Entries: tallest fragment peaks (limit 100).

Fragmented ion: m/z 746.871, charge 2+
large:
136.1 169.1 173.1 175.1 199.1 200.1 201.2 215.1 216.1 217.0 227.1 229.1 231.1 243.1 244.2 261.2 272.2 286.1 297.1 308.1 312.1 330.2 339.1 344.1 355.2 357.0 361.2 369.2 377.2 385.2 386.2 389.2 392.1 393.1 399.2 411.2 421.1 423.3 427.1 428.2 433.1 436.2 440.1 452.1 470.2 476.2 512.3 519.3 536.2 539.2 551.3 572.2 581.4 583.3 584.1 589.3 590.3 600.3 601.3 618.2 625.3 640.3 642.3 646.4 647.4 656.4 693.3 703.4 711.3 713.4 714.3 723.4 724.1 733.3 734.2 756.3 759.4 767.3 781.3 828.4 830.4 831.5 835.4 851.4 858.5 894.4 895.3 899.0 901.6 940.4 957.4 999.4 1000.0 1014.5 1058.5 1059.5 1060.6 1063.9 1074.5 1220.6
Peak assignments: y4 at 436.2; y5 at 583.3; y6 at 711.3; y7 at 858.5; b2 at 308.1; b3 at 421.1; y3-NH3 at 272.2
Candidate sequences: {"C[Carbamidomethyl]M[Oxidation]LTIFQFFAAK": "90%"}
Chemical formula: C70H105N15O17S2 | Share of listed intensity explained: 7% | Bonds covered: 6 of 11 | From protein: 9,9'-di-cis-zeta-carotene desaturase (Tery_3954, Q10XP3) | Protein positions: 194-205 | Neutral mass: 1491.727 Da | Residues the ladder does not order: C1-M2, T4-I5, F9-K12

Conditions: Taxonomy: Trichodesmium erythraeum IMS101. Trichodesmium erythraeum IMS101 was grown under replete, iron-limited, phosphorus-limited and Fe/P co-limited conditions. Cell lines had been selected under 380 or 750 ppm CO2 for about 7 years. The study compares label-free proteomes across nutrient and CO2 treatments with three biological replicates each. The sample: strain: IMS101. The proteins were cleaved with trypsin. Spectra from Orbitrap Fusion. Fragment masses are of low resolution, good to about 0.5 m/z.